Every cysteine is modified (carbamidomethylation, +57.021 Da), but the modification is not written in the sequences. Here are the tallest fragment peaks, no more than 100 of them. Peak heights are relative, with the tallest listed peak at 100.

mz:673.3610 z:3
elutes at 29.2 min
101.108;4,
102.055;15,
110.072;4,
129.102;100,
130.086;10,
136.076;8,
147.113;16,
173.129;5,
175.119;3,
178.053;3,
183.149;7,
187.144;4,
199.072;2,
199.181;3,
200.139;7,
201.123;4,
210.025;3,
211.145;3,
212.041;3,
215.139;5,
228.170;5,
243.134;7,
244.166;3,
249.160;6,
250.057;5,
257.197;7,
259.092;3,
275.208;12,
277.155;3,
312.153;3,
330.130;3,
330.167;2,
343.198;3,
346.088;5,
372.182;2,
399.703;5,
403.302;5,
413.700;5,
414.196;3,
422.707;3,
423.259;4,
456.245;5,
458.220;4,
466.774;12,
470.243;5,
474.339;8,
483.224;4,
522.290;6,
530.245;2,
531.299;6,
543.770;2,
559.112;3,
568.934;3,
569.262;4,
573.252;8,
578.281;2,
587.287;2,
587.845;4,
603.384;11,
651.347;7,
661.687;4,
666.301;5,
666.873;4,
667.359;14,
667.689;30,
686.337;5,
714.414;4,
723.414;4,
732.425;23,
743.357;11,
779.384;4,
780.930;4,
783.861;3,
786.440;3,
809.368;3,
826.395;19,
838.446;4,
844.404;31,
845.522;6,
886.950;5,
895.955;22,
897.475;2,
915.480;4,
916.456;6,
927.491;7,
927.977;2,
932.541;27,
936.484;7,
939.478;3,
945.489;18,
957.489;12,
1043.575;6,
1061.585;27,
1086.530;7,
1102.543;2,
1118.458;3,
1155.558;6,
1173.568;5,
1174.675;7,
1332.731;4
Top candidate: KVDDDLGTIESLEEAKKK
Certainty: 99%
Monoisotopic mass: 2017.0579 Da; Bond coverage: 17 of 17; Order taken from the database: none
Fragment assignments: 129.102 [y1-H2O], 844.404 [b8], 667.689 [precursor-NH3^3], 932.541 [y8], 1061.585 [y9], 732.425 [y6], 895.955 [y16^2], 826.395 [b8-H2O], 945.489 [y17^2], 147.113 [y1], 102.055 [Imm-E], 667.359 [precursor-H2O^3], 957.489 [b9], 275.208 [y2], 466.774 [y8^2], 603.384 [y5], 743.357 [b7], 130.086 [y1-NH3], 474.339 [y4], 573.252 [b5], 936.484 [b17^2], 257.197 [y2-H2O], 200.139 [internal-AK], 243.134 [internal-IE], 1086.530 [b10], 1174.675 [y10], 531.299 [y9^2], 522.290 [y9-H2O^2], 1155.558 [b11-H2O], 1043.575 [y9-H2O], 346.088 [internal-DDD], 215.139 [internal-TI], 686.337 [b6], 470.243 [b9-H2O^2], 413.700 [b8-H2O^2], 173.129 [internal-SL-CO], 228.170 [b2], 1173.568 [b11], 886.950 [y16-H2O^2], 403.302 [y3], 723.414 [y13^2], 101.108 [a1], 714.414 [y6-H2O], 423.259 [y7^2], 666.873 [y12^2], 1332.731 [y12], 201.123 [internal-SL], 458.220 [b4], 187.144 [internal-TI-CO], 838.446 [y15^2], 780.930 [y14^2], 939.478 [b9-H2O], 343.198 [b3], 422.707 [b8^2], 312.153 [internal-IES-H2O], 259.092 [internal-EE], 211.145 [b2-NH3], 330.130 [internal-VDD], 414.196 [b8-NH3^2], 330.167 [internal-IES], 543.770 [b10^2], 587.287 [b11^2], 372.182 [b7^2], 578.281 [b11-H2O^2], 927.977 [b17-NH3^2]

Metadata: The sample derives from Homo sapiens. Recorded for this sample: strain: HUVEC; material: endothelial cell lysate immunoprecipitate; treatment: untreated; time: 0 min; method: nanoLC-MS/MS Q Exactive, label-free DDA. Cleavage enzyme: trypsin. For these spectra the fragmentation method was HCD.